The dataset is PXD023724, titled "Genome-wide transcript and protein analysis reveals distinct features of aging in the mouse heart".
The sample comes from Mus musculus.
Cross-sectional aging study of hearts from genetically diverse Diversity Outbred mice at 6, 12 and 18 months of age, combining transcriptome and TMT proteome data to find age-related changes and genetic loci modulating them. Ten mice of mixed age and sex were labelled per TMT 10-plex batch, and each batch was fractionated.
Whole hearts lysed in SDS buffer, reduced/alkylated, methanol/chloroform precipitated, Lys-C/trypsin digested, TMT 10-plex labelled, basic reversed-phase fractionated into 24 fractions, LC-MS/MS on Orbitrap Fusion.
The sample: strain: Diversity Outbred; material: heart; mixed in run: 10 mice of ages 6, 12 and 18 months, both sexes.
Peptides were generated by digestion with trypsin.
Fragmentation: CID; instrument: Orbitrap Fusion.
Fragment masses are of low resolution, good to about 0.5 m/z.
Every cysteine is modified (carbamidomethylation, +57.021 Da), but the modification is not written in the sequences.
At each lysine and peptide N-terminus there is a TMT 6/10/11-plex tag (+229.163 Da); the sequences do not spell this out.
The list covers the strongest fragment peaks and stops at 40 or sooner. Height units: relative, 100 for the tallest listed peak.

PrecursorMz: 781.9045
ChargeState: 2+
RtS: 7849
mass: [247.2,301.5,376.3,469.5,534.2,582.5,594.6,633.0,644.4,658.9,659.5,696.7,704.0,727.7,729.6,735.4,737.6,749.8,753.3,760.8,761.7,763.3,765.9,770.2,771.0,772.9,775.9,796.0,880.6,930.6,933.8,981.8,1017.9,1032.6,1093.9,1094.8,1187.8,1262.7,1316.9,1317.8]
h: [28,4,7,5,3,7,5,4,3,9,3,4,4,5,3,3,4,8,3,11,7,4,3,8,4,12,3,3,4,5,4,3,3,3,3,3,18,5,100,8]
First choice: APALGGSFSGLEPM
Posterior probability: 0.99
PTMs: only the fixed ones
Elemental formula: C67[13C]4H112N15[15N]O21S
Monoisotopic mass: 1561.8013 Da
Precursor error: -4.4 ppm
Bond coverage: 6 of 13
Protein match: Acyl-coenzyme A thioesterase 2, mitochondrial (Acot2, Q9QYR9)
Organism: Mus musculus
Annotation: 1316.9 is b12, 247.2 is y2, 1187.8 is b11, 772.9 is parent-H2O^2, 1317.8 is b12+i, 376.3 is y3, 582.5 is b4, 469.5 is b3, 930.6 is b8, 1262.7 is y13, 301.5 is b1, 1094.8 is y11